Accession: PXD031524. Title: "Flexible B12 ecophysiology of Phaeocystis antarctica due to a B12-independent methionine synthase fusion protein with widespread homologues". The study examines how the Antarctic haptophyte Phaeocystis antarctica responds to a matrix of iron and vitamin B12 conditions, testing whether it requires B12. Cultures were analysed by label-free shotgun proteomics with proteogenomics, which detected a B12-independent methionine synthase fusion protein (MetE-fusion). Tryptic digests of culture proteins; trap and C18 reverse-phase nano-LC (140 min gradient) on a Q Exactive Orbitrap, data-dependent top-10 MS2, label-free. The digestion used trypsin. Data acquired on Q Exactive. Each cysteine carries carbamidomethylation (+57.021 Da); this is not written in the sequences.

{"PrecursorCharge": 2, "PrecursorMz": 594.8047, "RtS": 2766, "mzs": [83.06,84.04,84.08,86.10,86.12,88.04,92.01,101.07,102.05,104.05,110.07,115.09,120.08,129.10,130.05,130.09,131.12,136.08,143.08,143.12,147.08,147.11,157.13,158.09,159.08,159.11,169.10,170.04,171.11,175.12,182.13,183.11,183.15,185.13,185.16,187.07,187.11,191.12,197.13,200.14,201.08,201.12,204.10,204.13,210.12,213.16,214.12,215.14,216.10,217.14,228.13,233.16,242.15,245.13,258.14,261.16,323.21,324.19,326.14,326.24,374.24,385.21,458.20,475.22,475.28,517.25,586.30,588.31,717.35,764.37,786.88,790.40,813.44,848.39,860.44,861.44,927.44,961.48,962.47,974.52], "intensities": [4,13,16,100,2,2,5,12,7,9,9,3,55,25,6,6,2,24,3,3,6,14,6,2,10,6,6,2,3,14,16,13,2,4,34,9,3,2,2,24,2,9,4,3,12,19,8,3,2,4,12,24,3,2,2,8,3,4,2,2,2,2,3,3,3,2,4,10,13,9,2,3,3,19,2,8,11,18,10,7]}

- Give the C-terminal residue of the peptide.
  That is arginine (R).

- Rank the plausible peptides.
  QVIMELNGER 99%

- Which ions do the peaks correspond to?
  84.04 -> imm. E-H2O; 86.10 -> imm. L/I; 101.07 -> a(1); 102.05 -> imm. E; 104.05 -> imm. M; 158.09 -> y(1)-NH3; 175.12 -> y(1); 200.14 -> a(2); 210.12 -> b(2)-H2O; 228.13 -> b(2); 323.21 -> b(3)-H2O; 324.19 -> b(3)-NH3; 458.20 -> y(4)-NH3; 475.22 -> y(4); 586.30 -> prec-NH3^2; 588.31 -> y(5); 717.35 -> y(6); 848.39 -> y(7); 961.48 -> y(8)

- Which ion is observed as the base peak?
  You are looking at imm. L/I at m/z 86.10, which corresponds to the immonium ion of leucine or isoleucine.

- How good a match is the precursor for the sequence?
  Error in ppm: -1.7 (calculated m/z 594.8057).

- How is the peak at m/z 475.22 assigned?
  The ion observed at m/z 475.22 is y(4). It represents the last 4 residues (NGER), charge 1+.